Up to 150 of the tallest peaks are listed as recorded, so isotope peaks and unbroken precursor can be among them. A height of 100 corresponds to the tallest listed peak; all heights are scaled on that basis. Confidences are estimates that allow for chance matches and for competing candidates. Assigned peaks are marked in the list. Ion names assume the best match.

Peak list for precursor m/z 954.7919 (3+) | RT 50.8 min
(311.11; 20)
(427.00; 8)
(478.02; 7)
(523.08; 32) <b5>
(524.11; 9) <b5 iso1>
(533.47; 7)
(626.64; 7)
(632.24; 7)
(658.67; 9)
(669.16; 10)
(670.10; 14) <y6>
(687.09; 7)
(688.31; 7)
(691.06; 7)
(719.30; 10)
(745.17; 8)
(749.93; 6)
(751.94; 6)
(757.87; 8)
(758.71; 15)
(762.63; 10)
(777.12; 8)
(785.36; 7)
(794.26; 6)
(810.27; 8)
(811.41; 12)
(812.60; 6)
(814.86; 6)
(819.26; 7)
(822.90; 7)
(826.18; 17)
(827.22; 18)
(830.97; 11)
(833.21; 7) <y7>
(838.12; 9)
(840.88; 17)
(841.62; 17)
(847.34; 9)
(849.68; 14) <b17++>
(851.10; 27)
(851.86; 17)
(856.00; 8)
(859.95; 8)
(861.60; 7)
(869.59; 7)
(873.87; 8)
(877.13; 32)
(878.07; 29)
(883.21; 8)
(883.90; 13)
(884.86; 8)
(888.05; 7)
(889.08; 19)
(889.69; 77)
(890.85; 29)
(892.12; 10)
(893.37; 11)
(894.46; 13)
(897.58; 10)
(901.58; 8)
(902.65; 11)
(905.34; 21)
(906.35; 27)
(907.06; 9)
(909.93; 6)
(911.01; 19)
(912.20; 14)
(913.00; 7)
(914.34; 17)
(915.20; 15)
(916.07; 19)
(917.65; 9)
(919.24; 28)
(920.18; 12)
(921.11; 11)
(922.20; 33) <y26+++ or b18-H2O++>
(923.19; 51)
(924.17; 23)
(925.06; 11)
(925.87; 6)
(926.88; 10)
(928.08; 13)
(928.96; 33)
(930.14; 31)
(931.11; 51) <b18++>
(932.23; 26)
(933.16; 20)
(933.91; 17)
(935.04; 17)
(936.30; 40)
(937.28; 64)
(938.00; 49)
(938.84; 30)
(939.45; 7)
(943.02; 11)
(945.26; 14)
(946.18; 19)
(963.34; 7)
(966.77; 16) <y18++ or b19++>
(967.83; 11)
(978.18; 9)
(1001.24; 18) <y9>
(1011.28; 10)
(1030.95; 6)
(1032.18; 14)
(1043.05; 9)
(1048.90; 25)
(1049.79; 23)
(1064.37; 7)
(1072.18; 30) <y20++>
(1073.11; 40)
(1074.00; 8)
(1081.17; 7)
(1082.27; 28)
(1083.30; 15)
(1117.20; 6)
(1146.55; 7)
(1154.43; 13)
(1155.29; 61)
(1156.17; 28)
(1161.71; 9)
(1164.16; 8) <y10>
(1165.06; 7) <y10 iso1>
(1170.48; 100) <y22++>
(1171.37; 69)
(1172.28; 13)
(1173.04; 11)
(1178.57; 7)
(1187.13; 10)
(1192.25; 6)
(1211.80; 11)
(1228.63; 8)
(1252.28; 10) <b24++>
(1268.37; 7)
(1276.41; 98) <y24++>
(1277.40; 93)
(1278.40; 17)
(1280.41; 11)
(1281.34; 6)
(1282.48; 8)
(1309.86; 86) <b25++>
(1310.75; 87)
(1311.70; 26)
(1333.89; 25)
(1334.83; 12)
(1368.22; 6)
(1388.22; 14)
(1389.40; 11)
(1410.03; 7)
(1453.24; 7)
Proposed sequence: PVNPDPVPNPSASHSSDYAPYPTLDPK
Estimated confidence: uncertain, 60%
Not ruled out: none found
Observed mass: 2861.354 Da

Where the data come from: Digestion was done with trypsin. Fragmentation = CID. Fragment masses are of low resolution, good to about 0.5 m/z.